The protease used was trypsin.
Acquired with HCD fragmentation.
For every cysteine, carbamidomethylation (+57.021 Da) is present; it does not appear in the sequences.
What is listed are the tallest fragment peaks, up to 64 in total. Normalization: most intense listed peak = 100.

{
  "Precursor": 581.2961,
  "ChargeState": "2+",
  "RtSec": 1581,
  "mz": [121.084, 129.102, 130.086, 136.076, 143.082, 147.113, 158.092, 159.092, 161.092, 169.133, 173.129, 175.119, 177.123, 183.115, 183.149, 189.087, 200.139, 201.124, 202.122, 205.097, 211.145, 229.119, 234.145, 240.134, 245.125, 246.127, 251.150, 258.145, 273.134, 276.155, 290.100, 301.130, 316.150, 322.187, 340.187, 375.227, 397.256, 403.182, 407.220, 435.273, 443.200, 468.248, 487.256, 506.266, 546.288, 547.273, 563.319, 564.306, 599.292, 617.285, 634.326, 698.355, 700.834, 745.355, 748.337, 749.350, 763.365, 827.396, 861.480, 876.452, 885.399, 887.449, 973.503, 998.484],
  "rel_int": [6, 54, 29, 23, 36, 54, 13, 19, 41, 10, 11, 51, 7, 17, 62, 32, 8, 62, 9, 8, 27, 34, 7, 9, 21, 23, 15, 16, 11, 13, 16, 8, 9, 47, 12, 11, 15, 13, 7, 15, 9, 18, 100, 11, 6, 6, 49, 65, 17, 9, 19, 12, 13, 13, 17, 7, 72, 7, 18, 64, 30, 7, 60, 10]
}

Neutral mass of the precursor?
1160.578 Da, obtained as 2 × (m/z − 1.00728).

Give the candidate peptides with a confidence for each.
* STPLEQMVEK [99%]

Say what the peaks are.
m/z 129.102: y1-18
m/z 130.086: y1-17
m/z 147.113: y1
m/z 161.092: a2
m/z 189.087: b2
m/z 258.145: a3
m/z 276.155: y2
m/z 340.187: internal PLE
m/z 375.227: y3
m/z 468.248: internal PLEQ
m/z 487.256: y8^2+
m/z 506.266: y4
m/z 634.326: y5
m/z 698.355: internal PLEQMV
m/z 745.355: y6-18
m/z 763.365: y6
m/z 876.452: y7
m/z 973.503: y8

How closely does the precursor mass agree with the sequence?
We calculate m/z 581.2946, so the error is +2.5 ppm.

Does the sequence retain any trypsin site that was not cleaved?
The peptide contains none.

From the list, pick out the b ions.
b2.

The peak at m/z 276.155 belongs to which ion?
The ion observed at m/z 276.155 is y2. It represents the last 2 residues (EK), charge 1+.